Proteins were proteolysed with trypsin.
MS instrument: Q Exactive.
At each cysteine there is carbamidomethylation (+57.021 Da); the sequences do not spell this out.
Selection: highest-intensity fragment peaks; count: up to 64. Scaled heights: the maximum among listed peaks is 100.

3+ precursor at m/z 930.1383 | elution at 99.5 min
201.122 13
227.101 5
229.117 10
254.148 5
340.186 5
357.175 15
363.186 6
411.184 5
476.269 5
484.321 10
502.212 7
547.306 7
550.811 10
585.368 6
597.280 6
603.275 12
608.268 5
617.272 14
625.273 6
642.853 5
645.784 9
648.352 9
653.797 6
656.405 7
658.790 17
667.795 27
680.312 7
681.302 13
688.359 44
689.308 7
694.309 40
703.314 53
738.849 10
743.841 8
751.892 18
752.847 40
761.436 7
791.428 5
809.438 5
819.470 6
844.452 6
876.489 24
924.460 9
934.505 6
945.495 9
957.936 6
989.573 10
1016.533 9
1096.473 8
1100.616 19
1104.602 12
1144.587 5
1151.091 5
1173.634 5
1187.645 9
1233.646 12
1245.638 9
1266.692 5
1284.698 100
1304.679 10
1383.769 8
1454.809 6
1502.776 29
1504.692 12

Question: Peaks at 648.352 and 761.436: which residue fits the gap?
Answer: Spacing 113.084 -> leucine or isoleucine (L/I), residue mass 113.084.

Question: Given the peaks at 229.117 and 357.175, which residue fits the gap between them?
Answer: Difference 128.058, in line with glutamine (Q) (residue mass 128.059).

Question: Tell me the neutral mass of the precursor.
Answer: Evaluating 3 × (m/z − 1.00728) gives 2787.393 Da.

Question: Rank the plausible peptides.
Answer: VEQMHQQQSHTAVPSPELLTALSEK, probability 99%

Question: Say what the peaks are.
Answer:
y3	363.186
y4	476.269
y5	547.306
y6	648.352
y7	761.436
y10	1100.616
y10++	550.811
y11	1187.645
y12	1284.698
y12++	642.853
y13	1383.769
y14	1454.809
y21++	1151.091
b2	229.117
b3	357.175
b5	625.273
b9	1096.473
b10++	617.272
b11++	667.795
b12++	703.314
b13	1504.692
b13++	752.847
b17++	957.936
y12-H2O	1266.692
y18-H2O++	945.495
b10-H2O++	608.268
b11-H2O++	658.790
b12-H2O++	694.309
b13-H2O++	743.841
a2	201.122
a5	597.280
precursor-NH3+++	924.460
internal PE	227.101
internal PEL	340.186
internal PSPE	411.184

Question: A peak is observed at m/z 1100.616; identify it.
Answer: Identity of m/z 1100.616: y10 - the last 10 residues (PELLTALSEK), charge 1+.